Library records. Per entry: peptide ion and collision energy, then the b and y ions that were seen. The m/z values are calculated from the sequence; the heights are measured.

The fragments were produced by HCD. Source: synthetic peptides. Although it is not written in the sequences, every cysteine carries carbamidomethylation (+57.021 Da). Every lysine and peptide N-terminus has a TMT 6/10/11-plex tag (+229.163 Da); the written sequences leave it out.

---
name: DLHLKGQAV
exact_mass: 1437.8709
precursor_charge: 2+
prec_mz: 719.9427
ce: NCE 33
mzs: [345.197,458.281,491.306,533.345,547.848,561.855,595.340,625.885,661.403,708.424,731.461,844.545,981.604,1094.688]
intensities: [0.61,0.32,0.06,0.81,0.11,0.22,0.38,1.00,0.97,0.24,0.40,0.31,0.30,0.26]
ion: ["b1","b2","y7^2","b5^2","y8^2","b6^2","b3","b7^2","b8^2","b4","y5","y6","y7","y8"]

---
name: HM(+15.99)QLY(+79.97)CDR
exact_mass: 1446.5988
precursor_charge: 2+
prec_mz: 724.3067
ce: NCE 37
mzs: [175.119,290.146,367.229,378.207,450.177,499.722,514.265,642.323,755.407,806.290,998.437,1081.384,1273.494]
intensities: [1.00,0.10,0.67,0.05,0.09,0.05,0.07,0.07,0.06,0.13,0.03,0.04,0.08]
ion: ["y1","y2","b1","b4^2","y3","b5^2","b2","b3","b4","y5","b5","y7","b7"]

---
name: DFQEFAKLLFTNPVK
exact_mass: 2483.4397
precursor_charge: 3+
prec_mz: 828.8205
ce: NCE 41
mzs: [286.702,345.197,376.276,475.344,492.266,572.397,620.324,662.869,686.440,719.411,749.367,759.495,775.953,787.488,795.013,849.487,896.435,900.011,933.069,934.556,957.032,967.472,1005.559,1047.640,1070.632,1160.724,1324.730]
intensities: [0.03,0.62,1.00,0.12,0.20,1.00,0.23,0.70,0.24,0.47,0.31,0.03,0.29,0.19,0.02,0.11,0.18,0.05,0.02,0.15,0.13,0.15,0.01,0.08,0.01,0.03,0.03]
ion: ["y3^2","b1","y1","y2","b2","y3","b3","b7^2","y4","b8^2","b4","y9^2","b9^2","y5","y10^2","b10^2","b5","b11^2","y12^2","y6","b12^2","b6","b13^2","y7","y14^2","y8","b7"]

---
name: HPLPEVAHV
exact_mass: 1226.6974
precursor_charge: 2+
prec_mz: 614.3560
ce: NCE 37
mzs: [255.145,326.182,367.229,402.234,425.251,451.768,464.282,487.287,555.817,577.366,651.346,803.461,861.483,902.530,973.567]
intensities: [0.87,0.34,1.00,0.34,0.07,0.18,0.07,0.09,0.07,0.71,0.18,0.30,0.15,0.26,0.47]
ion: ["y2","y3","b1","b5^2","y4","b6^2","b2","b7^2","b8^2","b3","y6","b5","y8","b6","b7"]

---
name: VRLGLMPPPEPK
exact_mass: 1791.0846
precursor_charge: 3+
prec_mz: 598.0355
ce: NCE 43
mzs: [237.168,243.174,328.226,329.239,350.216,376.276,384.768,398.742,447.268,450.289,473.328,485.340,498.815,547.341,602.371,655.445,699.424,768.529,796.477,893.529,899.570]
intensities: [0.04,0.04,0.12,0.04,0.06,0.22,0.16,0.27,0.03,0.23,1.00,0.04,0.33,0.08,0.06,0.05,0.23,0.12,0.11,0.01,0.11]
ion: ["y2^2","b2^2","b4^2","b1","y4^2","y1","b5^2","y5^2","y6^2","b6^2","y2","b2","b7^2","b8^2","y3","b4","y4","b5","y5","y6","b6"]